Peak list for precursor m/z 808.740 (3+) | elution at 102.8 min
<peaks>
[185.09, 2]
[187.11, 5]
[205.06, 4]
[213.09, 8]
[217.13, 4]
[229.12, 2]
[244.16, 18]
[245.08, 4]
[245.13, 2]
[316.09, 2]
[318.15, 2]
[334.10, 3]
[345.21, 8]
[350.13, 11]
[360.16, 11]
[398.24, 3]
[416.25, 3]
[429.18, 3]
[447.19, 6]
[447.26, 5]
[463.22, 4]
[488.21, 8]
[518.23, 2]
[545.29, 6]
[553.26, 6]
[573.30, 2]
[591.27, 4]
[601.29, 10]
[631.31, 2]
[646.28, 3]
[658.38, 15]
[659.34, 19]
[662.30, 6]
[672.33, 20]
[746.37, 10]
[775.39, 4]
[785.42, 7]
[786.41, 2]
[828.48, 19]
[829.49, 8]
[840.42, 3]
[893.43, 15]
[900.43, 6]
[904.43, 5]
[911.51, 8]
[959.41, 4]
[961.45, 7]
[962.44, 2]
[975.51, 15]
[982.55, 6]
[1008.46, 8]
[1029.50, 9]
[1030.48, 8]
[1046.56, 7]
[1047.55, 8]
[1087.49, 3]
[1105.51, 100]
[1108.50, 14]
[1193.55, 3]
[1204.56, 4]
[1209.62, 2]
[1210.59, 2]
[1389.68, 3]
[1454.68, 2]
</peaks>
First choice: SVPFDQLAIDEYAM(ox)GILEATPK 90%
Modified residues: oxidation on M14
Molecular formula: C109H170N24O36S
Bonds covered: 10 of 21
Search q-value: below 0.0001
Source protein: Uncharacterized protein (SMACR_07104, A0A8S8ZJI2)
Neutral mass: 2423.198 Da
Order not shown by the fragments: S1-V2, P3-E11, G15-I16, P21-K22
What each peak is: 244.16: y2, 345.21: y3, 416.25: y4, 545.29: y5, 658.38: y6, 828.48: y8, 975.51: y9, 1046.56: y10, 1209.62: y11, 187.11: b2, 398.24: y4-18, 911.51: y9-64, 982.55: y10-64, 1389.68: y13-64, 840.42: b8-18, 318.15: internal M(ox)GI, 360.16: internal PFD, 488.21: internal PFDQ, 601.29: internal PFDQL, 672.33: internal PFDQLA
Looks chimeric with: ADYLQALEGM(ox)IVPDFSPDSNVK/3 at m/z 809.06, with 350.13: b3, 447.26: y4, 463.22: b4, 591.27: b5, 659.34: y6, 746.37: y7, 775.39: b7, 893.43: y8, 961.45: b9, 1008.46: y9, 1105.51: y10, 1108.50: b10

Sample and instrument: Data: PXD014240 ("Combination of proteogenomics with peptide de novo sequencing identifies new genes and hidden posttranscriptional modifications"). This one is from Sordaria macrospora. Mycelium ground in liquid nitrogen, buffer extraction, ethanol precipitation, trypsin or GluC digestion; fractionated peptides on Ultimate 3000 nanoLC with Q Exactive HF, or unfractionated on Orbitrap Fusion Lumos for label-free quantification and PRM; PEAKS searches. Conditions of this sample: strain: R19027 (wild type); genotype: wild type; genome: PRJNA391581; material: mycelium; time: 7 days; medium: BMM liquid medium; method: trypsin digestion, pH 8. Proteins were proteolysed with trypsin.